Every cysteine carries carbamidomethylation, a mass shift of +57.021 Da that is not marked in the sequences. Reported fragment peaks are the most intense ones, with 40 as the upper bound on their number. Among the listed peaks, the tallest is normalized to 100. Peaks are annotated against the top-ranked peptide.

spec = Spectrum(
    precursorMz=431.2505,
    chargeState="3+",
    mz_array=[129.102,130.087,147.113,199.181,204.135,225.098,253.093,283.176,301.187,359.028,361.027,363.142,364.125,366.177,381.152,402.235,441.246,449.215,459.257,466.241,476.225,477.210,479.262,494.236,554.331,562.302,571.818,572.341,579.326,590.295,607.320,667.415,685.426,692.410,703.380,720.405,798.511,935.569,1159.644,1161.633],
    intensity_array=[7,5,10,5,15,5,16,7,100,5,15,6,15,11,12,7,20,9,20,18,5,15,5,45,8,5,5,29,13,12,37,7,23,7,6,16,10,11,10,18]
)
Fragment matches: 147.113 = y1; 204.135 = y2; 301.187 = y3; 402.235 = y4; 459.257 = y5; 572.341 = y6; 685.426 = y7; 798.511 = y8; 935.569 = y9; 494.236 = b4; 607.320 = b5; 720.405 = b6; 129.102 = y1-18; 130.087 = y1-17; 283.176 = y3-18; 441.246 = y5-18; 554.331 = y6-18; 667.415 = y7-18; 1161.633 = y11-17; 476.225 = b4-18; 477.210 = b4-17; 590.295 = b5-17; 703.380 = b6-17; 466.241 = a4; 579.326 = a5; 692.410 = a6; 225.098 = internal-DH-28; 253.093 = internal-DH; 366.177 = internal-DHI; 381.152 = internal-QDH; 479.262 = internal-DHII
Call: IQDHIIIGTPGK
Certainty: 99%
Molecular formula: C58H98N16O17; Theoretical neutral mass: 1290.7296 Da; Mass error: +0.1 ppm; Share of listed intensity explained: 87%; Bond coverage: 9 of 11; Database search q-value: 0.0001; Taxon: Trichoplusia ni; Neutral mass: 1290.730 Da

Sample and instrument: The study covers Spodoptera frugiperda and Trichoplusia ni. Conditions of this sample: strain: High Five; material: cells; extract: tryptic peptides, high pH reversed-phase prefractionated; method: MaxQuant Andromeda peak list, HCD FTMS. Proteins were cut into peptides with trypsin. Fragments with a clear isotope pattern were recalculated as singly charged ions.